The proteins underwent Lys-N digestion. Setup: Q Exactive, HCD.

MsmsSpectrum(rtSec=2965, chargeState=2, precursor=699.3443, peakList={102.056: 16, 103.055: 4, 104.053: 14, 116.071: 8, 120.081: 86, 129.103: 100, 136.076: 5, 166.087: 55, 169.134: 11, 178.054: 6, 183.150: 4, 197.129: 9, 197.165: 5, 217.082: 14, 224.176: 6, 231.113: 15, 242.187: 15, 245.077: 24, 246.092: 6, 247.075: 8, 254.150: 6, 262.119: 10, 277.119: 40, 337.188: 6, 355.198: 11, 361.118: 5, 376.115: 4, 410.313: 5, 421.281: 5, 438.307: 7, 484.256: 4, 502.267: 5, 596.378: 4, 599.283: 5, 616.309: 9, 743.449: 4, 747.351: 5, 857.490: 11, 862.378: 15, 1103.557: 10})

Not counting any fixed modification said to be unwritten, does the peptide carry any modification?
No, nothing to report.

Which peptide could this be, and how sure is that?
#1 KLPVGTFNMDEF (99%)

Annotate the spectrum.
imm F = 120.081, y1 = 166.087, y2-H2O = 277.119, int. DE = 245.077, imm E = 102.056, b2 = 242.187, int. DE-CO = 217.082, imm M = 104.053, int. PVGT = 355.198, int. PV-CO = 169.134, b8 = 857.490, int. FN = 262.119, b10 = 1103.557, int. PV = 197.129, int. PVGTFN = 616.309, int. MD = 247.075, b4 = 438.307, int. PVG = 254.150, int. NM = 246.092, b2-H2O = 224.176, int. PVGTF = 502.267, a4 = 410.313, b4-NH3 = 421.281, int. NMD = 361.118, b6 = 596.378, int. MDE = 376.115, b7 = 743.449

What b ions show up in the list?
b2, b4, b6, b7, b8 and b10.

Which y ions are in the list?
y1.

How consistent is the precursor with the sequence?
Calculated m/z 699.3421 implies an error of +3.1 ppm.